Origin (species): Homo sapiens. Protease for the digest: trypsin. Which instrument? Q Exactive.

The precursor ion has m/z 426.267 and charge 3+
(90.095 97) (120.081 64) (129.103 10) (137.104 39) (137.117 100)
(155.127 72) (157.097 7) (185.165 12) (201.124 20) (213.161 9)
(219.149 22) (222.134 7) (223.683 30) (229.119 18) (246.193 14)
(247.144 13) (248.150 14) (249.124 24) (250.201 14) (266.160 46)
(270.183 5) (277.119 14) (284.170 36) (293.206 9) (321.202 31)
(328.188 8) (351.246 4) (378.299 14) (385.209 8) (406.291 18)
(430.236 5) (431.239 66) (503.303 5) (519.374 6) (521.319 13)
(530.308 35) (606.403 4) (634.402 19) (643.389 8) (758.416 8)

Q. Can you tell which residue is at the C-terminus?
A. Residue: lysine (K).

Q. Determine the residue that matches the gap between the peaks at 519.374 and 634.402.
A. The interval measures 115.028 and matches aspartate (D), residue mass 115.027.

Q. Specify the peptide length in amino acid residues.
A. Residues: 11.

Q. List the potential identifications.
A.
1. LK(+8.01)GVIDLVFEK(+8.01) (99%)

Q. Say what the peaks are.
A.
ion	m/z
F immonium	120.08
internal GV-CO	129.10
y1-H2O+	137.12
y1+	155.13
internal GV	157.10
internal VI-CO	185.17
internal ID-CO	201.12
internal VI	213.16
internal VF-CO	219.15
internal ID	229.12
internal VF	247.14
internal FE-CO	249.12
b2+	250.20
y2-H2O+	266.16
internal GVI	270.18
internal FE	277.12
y2+	284.17
internal K(+8.01)GV	293.21
internal VID	328.19
a4+	378.30
internal GVID	385.21
b4+	406.29
y3+	431.24
b5+	519.37
y4+	530.31
a6+	606.40
b6+	634.40
y5+	643.39
y6+	758.42